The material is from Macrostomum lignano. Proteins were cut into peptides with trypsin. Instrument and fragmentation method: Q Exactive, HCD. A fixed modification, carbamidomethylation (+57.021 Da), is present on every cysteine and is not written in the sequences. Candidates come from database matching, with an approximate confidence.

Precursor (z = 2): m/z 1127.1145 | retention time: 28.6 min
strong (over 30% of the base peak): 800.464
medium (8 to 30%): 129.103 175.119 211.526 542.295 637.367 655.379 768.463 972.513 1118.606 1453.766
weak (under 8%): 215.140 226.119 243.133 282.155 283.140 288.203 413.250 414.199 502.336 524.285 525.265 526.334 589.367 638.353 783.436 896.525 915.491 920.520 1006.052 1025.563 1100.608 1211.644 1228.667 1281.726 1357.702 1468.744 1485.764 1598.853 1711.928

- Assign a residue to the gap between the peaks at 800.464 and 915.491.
  Spacing 115.027 -> aspartate (D), residue mass 115.027.

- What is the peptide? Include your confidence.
  LEGNKLIQEQKGDPNSTIIR
Conf.: very high, 99%
Competing matches: n/a

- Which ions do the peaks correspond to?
  - 175.12: y1
- 215.14: a2
- 243.13: b2
- 288.20: y2
- 413.25: GNKL internal
- 414.20: b4
- 502.34: y4
- 524.29: b5-18
- 525.27: b5-17
- 542.30: b5
- 589.37: y5
- 637.37: b6-18
- 638.35: b6-17
- 655.38: b6
- 768.46: b7
- 783.44: y7-17
- 800.46: y7
- 896.53: b8
- 915.49: y8
- 920.52: y16^2+
- 972.51: y9
- 1006.05: y18^2+
- 1025.56: b9
- 1100.61: y10
- 1118.61: p-17^2+
- 1211.64: y11-17
- 1228.67: y11
- 1281.73: b11
- 1357.70: y12
- 1453.77: b13
- 1468.74: y13-17
- 1485.76: y13
- 1598.85: y14
- 1711.93: y15

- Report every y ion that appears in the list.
  y1, y2, y4, y5, y7, y8, y9, y10, y11, y12, y13, y14, y15, y16 and y18.